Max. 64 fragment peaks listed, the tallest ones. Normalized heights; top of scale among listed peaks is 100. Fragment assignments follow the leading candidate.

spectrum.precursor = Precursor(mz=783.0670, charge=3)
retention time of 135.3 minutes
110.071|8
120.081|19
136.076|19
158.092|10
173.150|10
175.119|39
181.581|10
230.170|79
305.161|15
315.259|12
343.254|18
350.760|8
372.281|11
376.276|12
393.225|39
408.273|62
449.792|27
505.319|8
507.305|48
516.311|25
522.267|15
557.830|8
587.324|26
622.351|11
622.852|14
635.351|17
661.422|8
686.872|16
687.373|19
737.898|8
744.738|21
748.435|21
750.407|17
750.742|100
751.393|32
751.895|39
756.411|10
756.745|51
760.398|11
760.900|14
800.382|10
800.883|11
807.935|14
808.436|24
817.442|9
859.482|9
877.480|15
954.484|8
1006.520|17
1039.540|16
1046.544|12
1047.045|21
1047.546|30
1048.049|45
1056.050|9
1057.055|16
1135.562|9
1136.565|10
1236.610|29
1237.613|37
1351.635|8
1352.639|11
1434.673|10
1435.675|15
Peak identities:
m/z 175.119: y1
m/z 393.225: y3
m/z 522.267: y4
m/z 635.351: y5
m/z 748.435: y6
m/z 877.480: y7
m/z 1006.520: y8
m/z 1135.562: y9
m/z 1236.610: y10
m/z 1351.635: y11
m/z 343.254: b1
m/z 350.760: b2++
m/z 408.273: b3++
m/z 800.382: b9++
m/z 158.092: y1-NH3
m/z 305.161: y2-NH3
m/z 1434.673: y12-H3PO4
m/z 449.792: b4-H3PO4++
m/z 507.305: b5-H3PO4++
m/z 557.830: b6-H3PO4++
m/z 622.351: b7-H3PO4++
m/z 686.872: b8-H3PO4++
m/z 751.393: b9-H3PO4++
m/z 807.935: b10-H3PO4++
m/z 315.259: a1
m/z 750.407: prec-H3PO4+++
m/z 120.081: immonium F
m/z 230.170: whole tag
m/z 622.852: b7-H3PO4++ iso1
m/z 687.373: b8-H3PO4++ iso1
m/z 751.895: b9-H3PO4++ iso1
m/z 800.883: b9++ iso1
m/z 808.436: b10-H3PO4++ iso1
m/z 1136.565: y9 iso1
m/z 1237.613: y10 iso1
m/z 1352.639: y11 iso1
m/z 1435.675: y12-H3PO4 iso1
Putative peptide: (tmt)-LK(tmt)DT(ph)DTEEELIEAFR
Estimated probability: 99%
Chemical formula: C94[13C]8H166N21[15N]2O37P | Calculated monoisotopic mass: 2346.1762 Da | Share of listed intensity explained: 60% | Organism: Plasmodium falciparum | Order not fixed by the main ion series: A13-F14

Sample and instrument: Material from Plasmodium falciparum 3D7 was analysed. Sample conditions: strain: 3D7 DiCre PP7-HA:loxP; material: schizonts (saponin-lysed parasite pellet); medium: RPMI 1640 with Albumax II in human erythrocytes; extract: SMOAC phosphopeptide enrichment, basic reversed-phase fractionation; tmt channels: vehicle (DMSO) vs rapamycin-induced PP7 disruption, 5 each; fraction: fraction 4. Protease: trypsin. Run on Orbitrap Eclipse, fragmented with HCD.